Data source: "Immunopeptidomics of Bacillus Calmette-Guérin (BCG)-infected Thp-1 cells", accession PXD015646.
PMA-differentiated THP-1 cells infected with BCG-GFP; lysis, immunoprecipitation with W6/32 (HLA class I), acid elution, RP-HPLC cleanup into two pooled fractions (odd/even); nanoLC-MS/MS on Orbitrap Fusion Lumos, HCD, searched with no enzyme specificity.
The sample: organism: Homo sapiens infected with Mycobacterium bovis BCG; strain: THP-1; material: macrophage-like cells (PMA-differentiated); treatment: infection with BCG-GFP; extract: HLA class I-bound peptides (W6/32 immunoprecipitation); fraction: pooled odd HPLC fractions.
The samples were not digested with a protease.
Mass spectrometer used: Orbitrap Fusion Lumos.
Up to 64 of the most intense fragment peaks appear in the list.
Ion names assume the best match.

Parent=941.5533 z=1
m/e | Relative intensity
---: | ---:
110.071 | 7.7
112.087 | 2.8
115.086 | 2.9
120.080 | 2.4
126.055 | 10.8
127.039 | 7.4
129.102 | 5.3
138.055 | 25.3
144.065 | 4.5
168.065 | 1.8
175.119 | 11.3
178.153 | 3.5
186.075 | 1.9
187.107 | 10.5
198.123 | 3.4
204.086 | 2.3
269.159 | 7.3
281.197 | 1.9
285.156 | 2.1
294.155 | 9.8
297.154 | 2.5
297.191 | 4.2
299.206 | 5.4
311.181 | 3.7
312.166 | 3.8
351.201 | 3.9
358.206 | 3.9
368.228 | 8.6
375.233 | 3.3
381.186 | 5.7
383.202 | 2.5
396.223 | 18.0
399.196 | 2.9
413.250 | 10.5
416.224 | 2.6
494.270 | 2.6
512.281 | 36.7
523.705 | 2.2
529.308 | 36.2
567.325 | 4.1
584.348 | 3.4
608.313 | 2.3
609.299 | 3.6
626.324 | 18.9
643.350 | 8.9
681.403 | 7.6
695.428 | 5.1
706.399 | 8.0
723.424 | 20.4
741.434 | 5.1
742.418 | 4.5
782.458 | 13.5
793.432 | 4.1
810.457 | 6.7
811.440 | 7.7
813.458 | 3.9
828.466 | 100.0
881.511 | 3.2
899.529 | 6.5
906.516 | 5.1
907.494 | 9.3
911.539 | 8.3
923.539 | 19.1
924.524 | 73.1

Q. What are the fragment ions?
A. 375.233 y3, 529.308 y5, 643.350 y6, 742.418 y7, 813.458 y8, 299.206 b3, 413.250 b4, 567.325 b6, 723.424 b7, 810.457 b8, 512.281 y5-NH3, 626.324 y6-NH3, 396.223 b4-NH3, 706.399 b7-NH3, 793.432 b8-NH3, 695.428 a7, 782.458 a8, 923.539 p-H2O, 924.524 p-NH3, 285.156 int. AVN, 311.181 int. PGR, 112.087 immonium R-NH3

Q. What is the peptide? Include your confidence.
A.
* KAVNPGRSL - 99%

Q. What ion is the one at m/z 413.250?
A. m/z 413.250 represents b4, namely the first 4 residues (KAVN), charge 1+.

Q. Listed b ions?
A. b3, b4, b6, b7 and b8.